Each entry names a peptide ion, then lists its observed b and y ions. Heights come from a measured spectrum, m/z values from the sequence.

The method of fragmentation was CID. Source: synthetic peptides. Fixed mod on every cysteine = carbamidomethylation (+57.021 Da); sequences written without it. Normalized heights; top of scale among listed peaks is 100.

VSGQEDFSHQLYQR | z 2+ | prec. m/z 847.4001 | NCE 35
(303.1775,11) (y2)
(372.1878,4) (b4)
(466.2408,46) (y3)
(501.2303,4) (b5)
(539.7751,4) (y8²⁺)
(579.3250,59) (y4)
(597.2885,5) (y9²⁺)
(616.2573,12) (b6)
(661.8098,11) (y10²⁺)
(707.3835,67) (y5)
(725.8391,6) (y11²⁺)
(754.3499,100) (y12²⁺)
(763.3257,7) (b7)
(797.8658,73) (y13²⁺)
(931.4744,79) (y7)
(987.4166,31) (b9)
(1078.5428,71) (y8)
(1115.4752,39) (b10)
(1193.5698,51) (y9)
(1228.5593,39) (b11)
(1322.6124,26) (y10)
(1391.6227,19) (b12)
(1450.6710,1) (y11)
(1507.6924,2) (y12)
(1519.6812,16) (b13)

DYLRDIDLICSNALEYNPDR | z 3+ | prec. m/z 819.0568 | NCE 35
(290.1459,1) (y2)
(332.1585,2) (b5²⁺)
(387.1987,30) (y3)
(388.7005,6) (b6²⁺)
(446.2140,2) (b7²⁺)
(453.7194,2) (y7²⁺)
(489.2380,3) (y8²⁺)
(501.2416,43) (y4)
(502.7560,8) (b8²⁺)
(546.2595,5) (y9²⁺)
(548.2827,4) (b4)
(559.2980,7) (b9²⁺)
(589.7755,2) (y10²⁺)
(639.3134,5) (b10²⁺)
(663.3097,7) (b5)
(664.3049,63) (y5)
(669.7908,8) (y11²⁺)
(682.8294,7) (b11²⁺)
(726.3328,15) (y12²⁺)
(739.8508,8) (b12²⁺)
(775.3694,100) (b13²⁺)
(776.3937,43) (b6)
(782.8749,14) (y13²⁺)
(793.3475,53) (y6)
(831.9114,10) (b14²⁺)
(840.3883,15) (y14²⁺)
(891.4207,6) (b7)
(896.4327,37) (b15²⁺)
(906.4316,44) (y7)
(954.4438,6) (y16²⁺)
(977.4687,26) (y8)
(1004.5048,23) (b8)
(1032.4944,7) (y17²⁺)
(1034.9858,25) (b17²⁺)
(1083.5122,4) (b18²⁺)
(1089.0364,2) (y18²⁺)
(1091.5116,8) (y9)
(1117.5887,30) (b9)
(1141.0258,6) (b19²⁺)
(1170.5681,2) (y19²⁺)
(1178.5437,6) (y10)
(1277.6195,5) (b10)
(1338.5743,10) (y11)
(1364.6515,2) (b11)
(1549.7316,1) (b13)

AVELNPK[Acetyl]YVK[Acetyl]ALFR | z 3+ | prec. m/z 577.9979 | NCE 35
(171.1128,6) (b2)
(175.1190,4) (y1)
(300.1554,12) (b3)
(322.1874,94) (y2)
(338.7107,11) (y5²⁺)
(388.2449,10) (y6²⁺)
(397.7240,11) (b7²⁺)
(413.2395,16) (b4)
(435.2714,26) (y3)
(469.7766,15) (y7²⁺)
(479.2556,25) (b8²⁺)
(506.3085,56) (y4)
(527.2824,45) (b5)
(528.7899,38) (b9²⁺)
(554.8293,19) (y8²⁺)
(603.3557,100) (y9²⁺)
(613.8426,34) (b10²⁺)
(624.3351,4) (b6)
(649.3611,68) (b11²⁺)
(660.3771,21) (y10²⁺)
(676.4141,41) (y5)
(705.9032,71) (b12²⁺)
(716.9192,39) (y11²⁺)
(775.4825,27) (y6)
(779.4374,16) (b13²⁺)
(781.4405,66) (y12²⁺)
(794.4407,19) (b7)
(938.5458,25) (y7)
(957.5040,14) (b8)
(1056.5724,8) (b9)
(1297.7151,6) (b11)

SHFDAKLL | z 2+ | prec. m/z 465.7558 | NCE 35
(225.0982,85) (b2)
(245.1860,25) (y2)
(279.6190,3) (b5²⁺)
(343.6665,4) (b6²⁺)
(372.1666,24) (b3)
(373.2809,9) (y3)
(400.2085,83) (b7²⁺)
(422.2398,19) (y7²⁺)
(444.3181,52) (y4)
(487.1936,30) (b4)
(558.2307,22) (b5)
(559.3450,23) (y5)
(686.3256,43) (b6)
(706.4134,100) (y6)
(799.4097,12) (b7)

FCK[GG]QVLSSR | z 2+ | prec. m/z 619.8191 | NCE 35
(175.1190,1) (y1)
(231.6372,2) (y4²⁺)
(262.1510,15) (y2)
(308.1064,19) (b2)
(345.2007,6) (y6²⁺)
(349.1830,82) (y3)
(389.1892,100) (b5²⁺)
(445.7313,1) (b6²⁺)
(462.2671,81) (y4)
(466.2696,25) (y7²⁺)
(489.2473,4) (b7²⁺)
(546.2849,60) (y8²⁺)
(550.2442,30) (b3)
(561.3355,47) (y5)
(678.3028,12) (b4)
(689.3940,66) (y6)
(777.3712,36) (b5)
(890.4553,56) (b6)
(931.5320,69) (y7)
(977.4873,13) (b7)
(1064.5193,5) (b8)
(1091.5626,3) (y8)

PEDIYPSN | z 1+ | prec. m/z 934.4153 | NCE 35
(317.1456,11) (y3)
(342.1296,26) (b3)
(455.2137,10) (b4)
(480.2089,18) (y4)
(593.2930,2) (y5)
(618.2770,100) (b5)
(708.3199,2) (y6)
(715.3297,7) (b6)
(802.3618,20) (b7)

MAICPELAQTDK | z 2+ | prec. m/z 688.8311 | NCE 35
(203.0849,3) (b2)
(316.1689,11) (b3)
(363.1874,11) (y3)
(451.2349,1) (y8²⁺)
(476.1996,17) (b4)
(491.2460,5) (y4)
(531.2502,21) (y9²⁺)
(562.2831,7) (y5)
(587.7922,28) (y10²⁺)
(623.3108,4) (y11²⁺)
(675.3672,3) (y6)
(804.4098,2) (y7)
(815.3790,5) (b7)
(886.4161,4) (b8)
(901.4625,100) (y8)
(1014.4747,4) (b9)
(1061.4932,41) (y9)
(1115.5223,1) (b10)
(1174.5773,7) (y10)
(1230.5493,1) (b11)
(1245.6144,1) (y11)